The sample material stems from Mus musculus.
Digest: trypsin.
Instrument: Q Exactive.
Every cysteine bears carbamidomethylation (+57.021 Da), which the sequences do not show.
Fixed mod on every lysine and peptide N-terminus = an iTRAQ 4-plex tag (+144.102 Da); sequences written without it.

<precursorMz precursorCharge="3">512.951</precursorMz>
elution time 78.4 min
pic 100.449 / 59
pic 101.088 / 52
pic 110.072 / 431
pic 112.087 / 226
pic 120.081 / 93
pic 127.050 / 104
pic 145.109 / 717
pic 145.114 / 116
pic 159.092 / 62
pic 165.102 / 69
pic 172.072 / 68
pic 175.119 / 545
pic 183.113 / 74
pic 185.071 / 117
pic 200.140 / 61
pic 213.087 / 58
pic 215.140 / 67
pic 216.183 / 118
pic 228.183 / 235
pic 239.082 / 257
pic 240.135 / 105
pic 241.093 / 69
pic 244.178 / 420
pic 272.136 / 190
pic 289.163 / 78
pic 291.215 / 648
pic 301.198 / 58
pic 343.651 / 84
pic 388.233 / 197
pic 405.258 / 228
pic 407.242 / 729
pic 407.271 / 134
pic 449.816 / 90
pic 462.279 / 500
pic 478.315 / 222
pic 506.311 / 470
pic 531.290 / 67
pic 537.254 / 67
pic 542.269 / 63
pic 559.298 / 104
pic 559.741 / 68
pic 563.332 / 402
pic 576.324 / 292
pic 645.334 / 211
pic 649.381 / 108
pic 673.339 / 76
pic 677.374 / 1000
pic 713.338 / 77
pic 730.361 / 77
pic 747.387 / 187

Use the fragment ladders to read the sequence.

Precursor m/z 512.951, charge 3+, neutral mass 1535.831 Da.

y series, read from the C-terminus, starting from water plus a proton (19.018):
y1 291.215: +272.197 = K(+144.10)
y2 405.258: +114.043 = N
y3 462.279: +57.021 = G
y4 576.324: +114.045 = N
y6 747.387: +171.063 = tentatively G + N, order unknown
Delta mass, final y ion to intact peptide (MH+): 789.45 = residues left unassigned

We read the b series from the N-terminus, starting from a proton (1.007):
b1 244.178: +243.171 = V with the terminal +144.10
b2 407.242: +163.064 = Y
b3 506.311: +99.069 = V
b4 563.332: +57.021 = G
b5 677.374: +114.042 = N

Joining the ladders at b 677.374 and y 747.387: 113.08 = L/I

Putting the steps together: VYVGNL<171.063>NGNK. This is not a full sequence. Each L may be isoleucine.

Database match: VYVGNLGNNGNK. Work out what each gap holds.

- GN: calculated 171.064, observed 171.063
Whole peptide: calculated 1535.830 Da, measured 1535.831.

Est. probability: 99%
Marked peaks: tag ion = 145.109 | int GN = 172.072 | a1 = 216.183 | b1 = 244.178 | y1 = 291.215 | y2-NH3 = 388.233 | y2 = 405.258 | b2 = 407.242 | y3 = 462.279 | a3 = 478.315 | b3 = 506.311 | y4-NH3 = 559.298 | b4 = 563.332 | y4 = 576.324 | a5 = 649.381 | y5-NH3 = 673.339 | b5 = 677.374 | y6-NH3 = 730.361 | y6 = 747.387